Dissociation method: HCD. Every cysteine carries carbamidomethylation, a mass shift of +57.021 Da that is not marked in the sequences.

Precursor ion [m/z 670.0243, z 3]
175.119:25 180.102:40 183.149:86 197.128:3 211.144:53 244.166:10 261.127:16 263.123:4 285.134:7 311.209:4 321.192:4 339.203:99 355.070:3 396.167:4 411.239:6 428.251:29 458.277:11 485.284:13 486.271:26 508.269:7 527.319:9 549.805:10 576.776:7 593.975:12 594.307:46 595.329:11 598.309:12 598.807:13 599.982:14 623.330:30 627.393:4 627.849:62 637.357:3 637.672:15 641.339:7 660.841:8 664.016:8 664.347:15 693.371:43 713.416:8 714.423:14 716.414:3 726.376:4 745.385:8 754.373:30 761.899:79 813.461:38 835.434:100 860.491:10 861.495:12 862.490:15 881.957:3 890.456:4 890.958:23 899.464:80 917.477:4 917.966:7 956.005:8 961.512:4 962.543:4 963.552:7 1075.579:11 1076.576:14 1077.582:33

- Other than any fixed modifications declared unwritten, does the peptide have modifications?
  Nope.

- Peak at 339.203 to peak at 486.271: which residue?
  The distance between the peaks is 147.068, which fits the residue mass of phenylalanine (F), 147.068.

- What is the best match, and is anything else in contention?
  PLQFHMGVERPGVTNVAR
How sure: 99%
Other candidates: -

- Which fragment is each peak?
  175.119 y1, 183.149 a2, 211.144 b2, 285.134 int. FH, 311.209 a3, 321.192 b3-H2O, 339.203 b3, 458.277 a4, 485.284 y9++, 486.271 b4, 549.805 y10++, 598.309 b10++, 598.807 b10++ M+1, 599.982 y16+++, 623.330 b5, 627.849 y12++, 637.672 y17+++, 664.016 parent-H2O+++, 664.347 parent-NH3+++, 693.371 y13++, 726.376 a6, 754.373 b6, 761.899 y14++, 813.461 y8, 835.434 y15++, 881.957 b16++, 890.456 y16-H2O++, 890.958 y16-NH3++, 899.464 y16++, 917.477 b17++, 956.005 y17++